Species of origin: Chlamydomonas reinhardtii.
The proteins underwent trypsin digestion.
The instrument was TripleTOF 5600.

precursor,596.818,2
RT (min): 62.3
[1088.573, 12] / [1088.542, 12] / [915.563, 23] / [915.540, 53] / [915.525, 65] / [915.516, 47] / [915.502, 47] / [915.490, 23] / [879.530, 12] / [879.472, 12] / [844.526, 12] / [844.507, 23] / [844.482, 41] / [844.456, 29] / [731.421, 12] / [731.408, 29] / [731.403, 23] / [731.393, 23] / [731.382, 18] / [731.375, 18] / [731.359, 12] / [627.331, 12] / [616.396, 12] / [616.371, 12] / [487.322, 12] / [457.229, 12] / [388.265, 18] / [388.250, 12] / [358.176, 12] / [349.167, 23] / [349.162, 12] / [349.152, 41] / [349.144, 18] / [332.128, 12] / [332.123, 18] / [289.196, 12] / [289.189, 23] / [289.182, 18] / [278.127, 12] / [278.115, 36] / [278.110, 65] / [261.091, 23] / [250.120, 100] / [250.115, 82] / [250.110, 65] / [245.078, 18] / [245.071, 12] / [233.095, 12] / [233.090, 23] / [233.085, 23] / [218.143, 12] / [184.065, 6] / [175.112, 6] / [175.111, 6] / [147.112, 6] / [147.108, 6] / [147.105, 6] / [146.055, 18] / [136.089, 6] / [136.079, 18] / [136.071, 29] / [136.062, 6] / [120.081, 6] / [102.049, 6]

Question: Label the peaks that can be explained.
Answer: a2 = 250.12; y9 = 915.52; b3 = 349.15; y8 = 844.48; b2 = 278.12; b2-NH3 = 261.09; y3 = 289.19; y7 = 731.39; b3-NH3 = 332.12; y4 = 388.25; int(LDEV) = 457.23; y5 = 487.32; y6 = 616.37; y1 = 147.11

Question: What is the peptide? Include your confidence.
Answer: NYALDEVVAAK (confidence 0.99)

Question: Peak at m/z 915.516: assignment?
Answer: At m/z 915.516 the ion is y9, which denotes the last 9 residues (ALDEVVAAK), charge 1+.

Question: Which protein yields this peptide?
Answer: Photosystem I reaction center subunit IV, chloroplastic (PSAE, P12352), residues 87 to 97.